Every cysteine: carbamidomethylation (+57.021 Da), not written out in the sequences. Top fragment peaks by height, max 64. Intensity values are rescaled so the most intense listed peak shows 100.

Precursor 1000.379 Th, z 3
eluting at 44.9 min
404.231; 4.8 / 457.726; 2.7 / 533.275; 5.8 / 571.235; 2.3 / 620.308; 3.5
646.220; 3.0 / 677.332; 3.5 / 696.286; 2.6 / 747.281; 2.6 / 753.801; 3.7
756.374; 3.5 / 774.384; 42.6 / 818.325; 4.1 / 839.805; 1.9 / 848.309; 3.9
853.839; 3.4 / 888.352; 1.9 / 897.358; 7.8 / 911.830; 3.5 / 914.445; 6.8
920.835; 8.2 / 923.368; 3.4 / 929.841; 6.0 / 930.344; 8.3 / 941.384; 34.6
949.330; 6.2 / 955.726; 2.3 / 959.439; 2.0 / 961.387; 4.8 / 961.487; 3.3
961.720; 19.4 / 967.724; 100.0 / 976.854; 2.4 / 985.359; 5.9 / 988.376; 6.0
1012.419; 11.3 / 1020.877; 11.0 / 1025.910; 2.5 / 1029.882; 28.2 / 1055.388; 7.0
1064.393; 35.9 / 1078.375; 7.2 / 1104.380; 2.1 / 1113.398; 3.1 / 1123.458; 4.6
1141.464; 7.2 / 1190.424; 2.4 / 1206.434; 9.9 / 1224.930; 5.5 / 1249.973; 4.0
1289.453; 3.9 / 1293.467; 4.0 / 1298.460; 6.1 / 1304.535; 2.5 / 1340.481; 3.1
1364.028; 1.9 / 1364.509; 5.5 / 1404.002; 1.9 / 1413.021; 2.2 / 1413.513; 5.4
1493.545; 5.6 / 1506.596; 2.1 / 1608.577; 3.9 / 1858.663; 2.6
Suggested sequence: HDYDDSSEEQSAEDSYEAS(ph)PGSETQR (prob. 0.99)
Formula: C116H168N33O59P | Calculated mass: 2998.0898 Da | Explained intensity: 89% | Bond coverage: 18 of 25 | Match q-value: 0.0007 | Protein: RNA-binding protein 10 (RBM10, P98175) | Residues: 55-80 | Measured neutral mass: 2998.115 Da | Order not fixed by the main ion series: H1-D5, S6-E8, T24-Q25
Interpreted peaks: y3 at 404.231 | y9-H3PO4^2 at 457.726 | y4 at 533.275 | y10^2 at 571.235 | y5 at 620.308 | b5 at 646.220 | y6 at 677.332 | y12^2 at 696.286 | b13^2 at 747.281 | y13^2 at 753.801 | y7-H2O at 756.374 | y7 at 774.384 | y14^2 at 818.325 | b15^2 at 848.309 | y15^2 at 853.839 | y16-H2O^2 at 888.352 | y16^2 at 897.358 | y9-H3PO4 at 914.445 | b16-H2O^2 at 920.835 | y8-H2O at 923.368 | b16^2 at 929.841 | b16^2 iso1 at 930.344 | y8 at 941.384 | b8 at 949.330 | y17^2 at 961.387 | precursor-H3PO4^3 at 967.724 | b17-H2O^2 at 985.359 | y9 at 1012.419 | b18-H2O^2 at 1020.877 | y18^2 at 1025.910 | b18^2 at 1029.882 | b19-H3PO4^2 at 1064.393 | b9 at 1078.375 | b19-H2O^2 at 1104.380 | y10-H2O at 1123.458 | y10 at 1141.464 | b21^2 at 1190.424 | b10 at 1206.434 | b22-H2O^2 at 1224.930 | b23-H2O^2 at 1289.453 | b11 at 1293.467 | b23^2 at 1298.460 | y11 at 1304.535 | b24-NH3^2 at 1340.481 | b25-H3PO4^2 at 1364.028 | b12 at 1364.509 | b25-H2O^2 at 1404.002 | b25^2 at 1413.021 | b25^2 iso1 at 1413.513 | b13 at 1493.545 | y13 at 1506.596 | b14 at 1608.577 | b16 at 1858.663

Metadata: The specimen is from Homo sapiens. Peptides were produced with trypsin as the protease. Acquired on Orbitrap Fusion with CID.